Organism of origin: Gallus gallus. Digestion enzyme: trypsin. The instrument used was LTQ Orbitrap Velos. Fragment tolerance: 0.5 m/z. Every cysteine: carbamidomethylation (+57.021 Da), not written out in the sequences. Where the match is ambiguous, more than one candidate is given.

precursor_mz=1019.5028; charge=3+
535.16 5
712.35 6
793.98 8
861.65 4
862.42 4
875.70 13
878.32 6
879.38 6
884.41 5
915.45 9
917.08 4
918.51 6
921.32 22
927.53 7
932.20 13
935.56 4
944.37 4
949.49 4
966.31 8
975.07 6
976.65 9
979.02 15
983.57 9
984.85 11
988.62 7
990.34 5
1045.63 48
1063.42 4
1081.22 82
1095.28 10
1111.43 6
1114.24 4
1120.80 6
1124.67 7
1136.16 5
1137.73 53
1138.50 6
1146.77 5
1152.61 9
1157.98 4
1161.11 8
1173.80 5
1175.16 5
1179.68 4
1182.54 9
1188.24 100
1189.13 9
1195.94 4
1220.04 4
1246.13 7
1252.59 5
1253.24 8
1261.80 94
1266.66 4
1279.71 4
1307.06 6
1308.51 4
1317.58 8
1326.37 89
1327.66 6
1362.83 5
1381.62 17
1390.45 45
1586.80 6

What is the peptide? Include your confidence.
NYQEFTLANILYYSLKESTTSEQSAR - near certain, 99%

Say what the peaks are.
m/z 535.16: b4+
m/z 712.35: y13++
m/z 793.98: y14++
m/z 875.70: y15++
m/z 921.32: y24-H2O+++ or y24-NH3+++
m/z 932.20: y16++
m/z 966.31: y9+
m/z 988.62: y17++
m/z 1045.63: y18++
m/z 1063.42: b9-H2O+
m/z 1081.22: y19++ or b9+
m/z 1095.28: y10+
m/z 1137.73: y20++
m/z 1188.24: y21++
m/z 1261.80: y22++
m/z 1317.58: y23-NH3++ or y23-H2O++
m/z 1326.37: y23++
m/z 1381.62: y24-NH3++ or y24-H2O++
m/z 1390.45: y24++
m/z 1586.80: y14+